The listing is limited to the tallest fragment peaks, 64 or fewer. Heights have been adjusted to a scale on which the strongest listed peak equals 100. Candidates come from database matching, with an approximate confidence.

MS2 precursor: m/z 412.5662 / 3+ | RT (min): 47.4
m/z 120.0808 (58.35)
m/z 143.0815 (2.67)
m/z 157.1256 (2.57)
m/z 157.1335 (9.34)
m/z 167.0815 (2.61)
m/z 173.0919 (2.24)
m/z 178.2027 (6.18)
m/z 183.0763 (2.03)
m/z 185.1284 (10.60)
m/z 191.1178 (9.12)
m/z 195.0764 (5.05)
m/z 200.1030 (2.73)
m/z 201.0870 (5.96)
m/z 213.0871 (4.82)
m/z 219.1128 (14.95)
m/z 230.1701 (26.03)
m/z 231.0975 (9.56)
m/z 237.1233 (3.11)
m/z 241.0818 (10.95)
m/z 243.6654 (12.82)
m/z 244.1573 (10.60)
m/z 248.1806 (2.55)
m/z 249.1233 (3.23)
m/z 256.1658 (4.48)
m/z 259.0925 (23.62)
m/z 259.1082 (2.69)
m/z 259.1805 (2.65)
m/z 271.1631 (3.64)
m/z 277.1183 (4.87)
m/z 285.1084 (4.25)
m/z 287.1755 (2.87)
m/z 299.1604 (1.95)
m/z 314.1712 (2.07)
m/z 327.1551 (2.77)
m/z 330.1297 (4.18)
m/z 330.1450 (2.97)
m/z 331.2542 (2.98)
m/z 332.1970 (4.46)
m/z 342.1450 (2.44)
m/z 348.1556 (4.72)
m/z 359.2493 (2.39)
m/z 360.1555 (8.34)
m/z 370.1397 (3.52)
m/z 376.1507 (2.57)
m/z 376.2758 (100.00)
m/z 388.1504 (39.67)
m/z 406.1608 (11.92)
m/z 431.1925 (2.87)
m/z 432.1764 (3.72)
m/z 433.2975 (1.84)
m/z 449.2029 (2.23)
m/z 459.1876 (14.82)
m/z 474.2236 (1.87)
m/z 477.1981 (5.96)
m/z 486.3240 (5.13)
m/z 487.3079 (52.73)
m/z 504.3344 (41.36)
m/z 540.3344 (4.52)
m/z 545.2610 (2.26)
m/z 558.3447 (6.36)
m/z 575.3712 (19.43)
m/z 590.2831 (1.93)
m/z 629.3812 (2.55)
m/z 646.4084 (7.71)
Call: EEFALAAQK(tmt)
Assignment confidence: 0.99
Competing matches: none close
Mods: a TMT 6/10/11-plex tag on K9; Chemical formula: C53[13C]4H91N12[15N]O17; Calculated mass: 1234.6760 Da; Matched intensity: 83%; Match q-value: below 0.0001; Organism: Mus musculus; Neutral mass: 1234.677 Da
Annotation: immonium F at 120.0808; int(AA) at 143.0815; int(AL-CO) at 157.1335; int(AL) at 185.1284; int(FA-CO) at 191.1178; int(AQ) at 200.1030; int(FA) at 219.1128; intact tag at 230.1701; a2 at 231.0975; b2-H2O at 241.0818; y2-NH3^2+ at 244.1573; int(EF-CO) at 249.1233; int(ALA) at 256.1658; b2 at 259.0925; int(EF-H2O) at 259.1082; int(EF) at 277.1183; int(EFA-H2O) at 330.1450; int(FAL) at 332.1970; int(EFA) at 348.1556; y1-NH3 at 359.2493; y1 at 376.2758; b3-H2O at 388.1504; b3 at 406.1608; a4 at 449.2029; b4-H2O at 459.1876; b4 at 477.1981; y2-H2O at 486.3240; y2-NH3 at 487.3079; y2 at 504.3344; y3-NH3 at 558.3447; y3 at 575.3712; b5 at 590.2831; y4-NH3 at 629.3812; y4 at 646.4084

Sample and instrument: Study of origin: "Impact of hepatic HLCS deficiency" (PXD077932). The biological material was derived from Mus musculus. The sample: run type: fraction series; material: liver; genotype: Hlcs floxed; time: 24 h fasted; tmt mix: eGFP-injected control and iCre-injected Hlcs liver knockout; fraction: 23. Cleavage enzyme: trypsin. MS2 spectra: HCD, acquired on Orbitrap Fusion Lumos.